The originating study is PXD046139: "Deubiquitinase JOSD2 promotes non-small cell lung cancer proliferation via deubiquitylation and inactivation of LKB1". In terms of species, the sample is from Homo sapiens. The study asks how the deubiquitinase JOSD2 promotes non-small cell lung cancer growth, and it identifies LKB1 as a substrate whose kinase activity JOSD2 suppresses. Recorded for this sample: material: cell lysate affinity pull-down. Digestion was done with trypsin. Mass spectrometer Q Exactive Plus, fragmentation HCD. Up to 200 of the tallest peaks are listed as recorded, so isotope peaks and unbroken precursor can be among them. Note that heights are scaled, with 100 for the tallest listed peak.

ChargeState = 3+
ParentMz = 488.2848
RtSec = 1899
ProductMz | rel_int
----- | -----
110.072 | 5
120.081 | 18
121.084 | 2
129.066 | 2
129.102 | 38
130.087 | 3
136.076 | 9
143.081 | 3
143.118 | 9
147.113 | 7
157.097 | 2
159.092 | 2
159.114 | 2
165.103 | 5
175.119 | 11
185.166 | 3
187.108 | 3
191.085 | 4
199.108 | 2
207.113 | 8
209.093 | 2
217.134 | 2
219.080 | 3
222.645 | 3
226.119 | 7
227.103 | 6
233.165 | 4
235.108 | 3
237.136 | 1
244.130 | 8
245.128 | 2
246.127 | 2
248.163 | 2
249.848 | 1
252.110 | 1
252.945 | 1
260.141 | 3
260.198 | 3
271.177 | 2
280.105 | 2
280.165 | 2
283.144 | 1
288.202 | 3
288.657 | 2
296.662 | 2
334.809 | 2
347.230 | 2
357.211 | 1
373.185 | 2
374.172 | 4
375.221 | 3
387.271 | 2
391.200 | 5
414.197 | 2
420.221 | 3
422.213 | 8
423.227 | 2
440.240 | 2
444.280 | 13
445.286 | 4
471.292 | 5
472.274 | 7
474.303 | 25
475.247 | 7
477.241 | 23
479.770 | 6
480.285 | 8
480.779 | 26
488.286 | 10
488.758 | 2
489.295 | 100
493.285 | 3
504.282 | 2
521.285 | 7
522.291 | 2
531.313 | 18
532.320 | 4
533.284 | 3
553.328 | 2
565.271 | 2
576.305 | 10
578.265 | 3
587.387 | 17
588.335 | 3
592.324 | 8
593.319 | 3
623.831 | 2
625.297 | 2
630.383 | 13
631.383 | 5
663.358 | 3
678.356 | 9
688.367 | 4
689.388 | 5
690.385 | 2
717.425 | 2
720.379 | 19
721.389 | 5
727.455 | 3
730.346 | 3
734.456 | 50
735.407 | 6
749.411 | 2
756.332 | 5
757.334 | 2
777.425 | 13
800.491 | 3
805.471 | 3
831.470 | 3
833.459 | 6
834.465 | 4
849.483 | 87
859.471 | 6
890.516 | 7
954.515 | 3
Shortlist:
#1 (cam)-LNHVAAGLVSPSLK 50%
#2 LNH(cam)VAAGLVSPSLK 25%
The doubt is over which residue is modified.
Peak identities under the best match:
  129.102 y1-H2O
  720.379 b7
  531.313 y5
  630.383 y6
  444.280 y4
  488.286 prec(3+)
  143.118 a1
  422.213 b3
  592.324 b5
  521.285 b4
  147.113 y1
  833.459 b8
  631.383 y6 M+1
  110.072 Imm-H
  532.320 y5 M+1
  445.286 y4 M+1
  834.465 b8 M+1
  260.198 y2
  663.358 b6
  805.471 a8
  222.645 y4(2+)
  593.319 b12-H2O(2+)
  130.087 y1-NH3
  800.491 y8
  522.291 b4 M+1
  296.662 b5(2+)
  347.230 y3